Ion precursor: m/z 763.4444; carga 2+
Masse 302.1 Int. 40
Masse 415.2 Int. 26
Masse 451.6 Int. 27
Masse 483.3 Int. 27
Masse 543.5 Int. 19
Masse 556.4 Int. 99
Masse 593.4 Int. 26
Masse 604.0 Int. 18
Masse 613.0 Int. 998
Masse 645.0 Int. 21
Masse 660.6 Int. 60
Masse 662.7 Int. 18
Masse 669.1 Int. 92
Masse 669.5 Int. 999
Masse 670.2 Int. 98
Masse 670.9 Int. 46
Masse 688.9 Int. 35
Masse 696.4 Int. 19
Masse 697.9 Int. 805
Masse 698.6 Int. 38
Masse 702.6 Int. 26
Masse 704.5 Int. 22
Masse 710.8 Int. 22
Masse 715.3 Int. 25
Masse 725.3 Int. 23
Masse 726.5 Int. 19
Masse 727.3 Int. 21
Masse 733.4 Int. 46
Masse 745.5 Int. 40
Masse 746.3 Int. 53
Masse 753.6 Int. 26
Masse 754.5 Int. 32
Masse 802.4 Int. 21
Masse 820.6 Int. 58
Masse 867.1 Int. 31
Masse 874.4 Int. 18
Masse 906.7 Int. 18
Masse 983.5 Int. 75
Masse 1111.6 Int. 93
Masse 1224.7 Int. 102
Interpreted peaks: 302.1 = y3, 415.2 = y4, 733.4 = b4, 820.6 = b5, 983.5 = b6, 1111.6 = b7, 1224.7 = b8, 715.3 = b4-H2O, 802.4 = b5-H2O, 754.5 = parent-H2O++
Interpretation: [TMTpro]-VESLSYQLLGL
How sure: probable, 90%
Other possibilities: n/a
Explained intensity: 12%
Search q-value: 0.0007
Precursor neutral mass: 1524.874 Da
Residues the ladder does not order: V1-L4, L9-L11

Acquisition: Taxon: Mus musculus. The sample: material: retina; mixed conditions: nine mouse strains at 4, 12 and 18 months, both sexes, plus pooled carrier channel. Proteolysis: trypsin. Measured on Orbitrap Eclipse (CID). Expect fragment mass errors of up to 0.5 m/z.